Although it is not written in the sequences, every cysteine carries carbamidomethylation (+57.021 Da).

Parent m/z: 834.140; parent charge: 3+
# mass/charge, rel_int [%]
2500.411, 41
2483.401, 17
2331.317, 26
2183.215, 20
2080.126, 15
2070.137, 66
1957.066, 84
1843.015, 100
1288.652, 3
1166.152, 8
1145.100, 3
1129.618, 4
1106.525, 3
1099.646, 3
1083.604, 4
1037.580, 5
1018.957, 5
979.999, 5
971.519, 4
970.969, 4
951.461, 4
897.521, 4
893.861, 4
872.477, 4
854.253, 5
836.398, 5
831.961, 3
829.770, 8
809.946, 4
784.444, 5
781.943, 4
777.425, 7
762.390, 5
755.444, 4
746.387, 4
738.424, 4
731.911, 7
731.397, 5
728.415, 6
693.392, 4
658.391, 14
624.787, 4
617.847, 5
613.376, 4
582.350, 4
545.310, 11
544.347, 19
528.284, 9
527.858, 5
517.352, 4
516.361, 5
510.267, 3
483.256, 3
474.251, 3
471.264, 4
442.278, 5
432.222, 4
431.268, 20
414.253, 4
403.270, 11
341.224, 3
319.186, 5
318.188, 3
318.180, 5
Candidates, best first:
- GLFIINPQGVVQHVTINDLPIGR	probable, 90%
Monoisotopic mass: 2499.3962 Da | Backbone bonds with an ion: 8 of 22 | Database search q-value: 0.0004 | Protein's organism: Chlamydomonas reinhardtii | Order not fixed by the main ion series: G1-F3, Q8-Q12, H13-T15, I16-L19, P20-R23
Identified fragments: b_3 = 318.180 | a_4 = 403.270 | b_4 = 431.268 | y_4 = 442.278 | b_5 = 544.347 | y_11^2 = 617.847 | b_6 = 658.391 | b_13-18^2 = 693.392 | y_20^3 = 728.415 | b_7-17 = 738.424 | b_7 = 755.444 | y_8 = 897.521 | y_20-17^2 = 1083.604 | y_17 = 1843.015 | y_18 = 1957.066 | y_19 = 2070.137 | y_20 = 2183.215 | precursor = 2500.411

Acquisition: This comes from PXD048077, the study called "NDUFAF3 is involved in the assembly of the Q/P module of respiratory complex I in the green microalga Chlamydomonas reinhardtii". Sample: Chlamydomonas reinhardtii. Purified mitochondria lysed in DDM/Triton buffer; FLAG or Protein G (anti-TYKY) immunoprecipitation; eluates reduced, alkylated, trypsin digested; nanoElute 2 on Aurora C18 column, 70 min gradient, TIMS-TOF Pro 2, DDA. The sample: material: purified mitochondria; extract: immunoprecipitation eluate. Digestion: trypsin. MS instrument: Q Exactive.